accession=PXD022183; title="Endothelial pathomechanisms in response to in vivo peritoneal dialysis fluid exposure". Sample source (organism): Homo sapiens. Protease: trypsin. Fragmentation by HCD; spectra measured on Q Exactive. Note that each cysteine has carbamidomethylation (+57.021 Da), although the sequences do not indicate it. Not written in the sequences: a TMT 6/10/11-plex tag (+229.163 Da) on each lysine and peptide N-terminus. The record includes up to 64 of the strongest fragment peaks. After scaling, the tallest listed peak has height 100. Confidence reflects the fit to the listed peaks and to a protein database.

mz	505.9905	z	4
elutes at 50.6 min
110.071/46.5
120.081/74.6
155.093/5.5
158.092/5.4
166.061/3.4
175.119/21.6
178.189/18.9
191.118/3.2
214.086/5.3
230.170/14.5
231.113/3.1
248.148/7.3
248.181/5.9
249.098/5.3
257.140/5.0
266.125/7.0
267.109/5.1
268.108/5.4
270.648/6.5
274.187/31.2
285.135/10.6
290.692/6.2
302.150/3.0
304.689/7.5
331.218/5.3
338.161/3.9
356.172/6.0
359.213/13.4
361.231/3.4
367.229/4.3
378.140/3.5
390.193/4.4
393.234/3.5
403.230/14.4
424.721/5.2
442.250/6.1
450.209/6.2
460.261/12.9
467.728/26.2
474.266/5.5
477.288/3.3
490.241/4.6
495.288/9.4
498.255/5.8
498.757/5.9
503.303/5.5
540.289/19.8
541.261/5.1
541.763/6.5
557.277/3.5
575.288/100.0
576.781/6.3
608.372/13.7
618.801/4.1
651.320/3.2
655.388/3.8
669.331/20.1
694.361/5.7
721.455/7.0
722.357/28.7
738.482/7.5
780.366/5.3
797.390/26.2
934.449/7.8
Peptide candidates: {"ETDFM[Oxidation]AFHQEHEVR": "confident"}
Mods: oxidation on M5
Molecular formula: C85[13C]4H130N23[15N]O28S
Bonds covered: 13 of 13
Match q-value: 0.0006
Protein match: SUN domain-containing protein 1 (SUN1, O94901)
Location: 421-434
Organism: Homo sapiens
Measured neutral mass: 2019.933 Da
Ion assignments:
110.071/46.5 "immonium H"
120.081/74.6 "immonium F"
155.093/5.5 "unassigned"
158.092/5.4 "y(1)-NH3"
166.061/3.4 "unassigned"
175.119/21.6 "y(1)"
178.189/18.9 "unassigned"
191.118/3.2 "unassigned"
214.086/5.3 "unassigned"
230.170/14.5 "intact tag"
231.113/3.1 "unassigned"
248.148/7.3 "unassigned"
248.181/5.9 "unassigned"
249.098/5.3 "EH-H2O internal"
257.140/5.0 "FH-CO internal"
266.125/7.0 "HQ internal"
267.109/5.1 "EH internal"
268.108/5.4 "unassigned"
270.648/6.5 "y(4)^2+"
274.187/31.2 "y(2)"
285.135/10.6 "FH internal"
290.692/6.2 "unassigned"
302.150/3.0 "unassigned"
304.689/7.5 "unassigned"
331.218/5.3 "a(1)"
338.161/3.9 "unassigned"
356.172/6.0 "AFH internal"
359.213/13.4 "b(1)"
361.231/3.4 "unassigned"
367.229/4.3 "unassigned"
378.140/3.5 "unassigned"
390.193/4.4 "y(6)-H2O^2+"
393.234/3.5 "unassigned"
403.230/14.4 "y(3)"
424.721/5.2 "unassigned"
442.250/6.1 "b(2)-H2O"
450.209/6.2 "unassigned"
460.261/12.9 "b(2)"
467.728/26.2 "y(7)^2+"
474.266/5.5 "unassigned"
477.288/3.3 "unassigned"
490.241/4.6 "unassigned"
495.288/9.4 "unassigned"
498.255/5.8 "unassigned"
498.757/5.9 "unassigned"
503.303/5.5 "unassigned"
540.289/19.8 "y(4)"
541.261/5.1 "y(8)^2+"
541.763/6.5 "y(8)^2+ isotope"
557.277/3.5 "b(3)-H2O"
575.288/100.0 "b(3)"
576.781/6.3 "y(9)^2+"
608.372/13.7 "unassigned"
618.801/4.1 "unassigned"
651.320/3.2 "y(5)-H2O"
655.388/3.8 "unassigned"
669.331/20.1 "y(5)"
694.361/5.7 "a(4)"
721.455/7.0 "unassigned"
722.357/28.7 "b(4)"
738.482/7.5 "unassigned"
780.366/5.3 "y(6)-NH3"
797.390/26.2 "y(6)"
934.449/7.8 "y(7)"